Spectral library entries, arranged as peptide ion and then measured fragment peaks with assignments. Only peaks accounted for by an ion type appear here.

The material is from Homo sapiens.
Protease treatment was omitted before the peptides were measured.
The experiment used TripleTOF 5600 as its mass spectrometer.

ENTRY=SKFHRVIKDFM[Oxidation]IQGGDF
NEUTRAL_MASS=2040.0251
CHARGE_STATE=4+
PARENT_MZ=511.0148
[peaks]
101.074 4.7 = imm(Q)
120.080 100.0 = imm(F)
166.086 56.3 = y1
216.129 9.4 = b2
230.079 6.5 = internal GGD
281.114 4.9 = y2
549.636 6.8 = b13^3
625.983 16.0 = b16^3
755.445 6.1 = b6
840.514 6.8 = a7
868.508 4.6 = b7
1405.740 11.5 = b11
1518.827 22.2 = b12
1646.864 5.3 = b13
1660.864 6.7 = y14-H2O
1760.955 18.3 = b15
1857.935 15.6 = b16-H2O
1875.953 52.3 = b16
$$$$
Probability correct: 99%

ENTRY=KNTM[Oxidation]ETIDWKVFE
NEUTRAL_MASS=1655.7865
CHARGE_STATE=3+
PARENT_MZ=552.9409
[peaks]
120.078 57.5 = imm(F)
148.058 26.7 = y1
295.125 16.5 = y2
375.242 17.1 = internal KVF
414.251 17.5 = internal WKV
427.226 29.2 = b4-CH4SO
430.215 24.4 = internal DWK
529.273 18.9 = internal DWKV
620.277 21.6 = b5
657.311 20.2 = y10^2
703.314 39.2 = b6-H2O
708.367 45.1 = y5
721.319 46.1 = b6
823.401 100.0 = y6
834.382 23.2 = b7
936.490 27.4 = y7
949.427 22.1 = b8
1117.485 16.7 = b9-H2O
1313.583 28.6 = y10
1344.711 17.5 = b11-H2O
1509.753 24.1 = b12
$$$$
Probability correct: 99%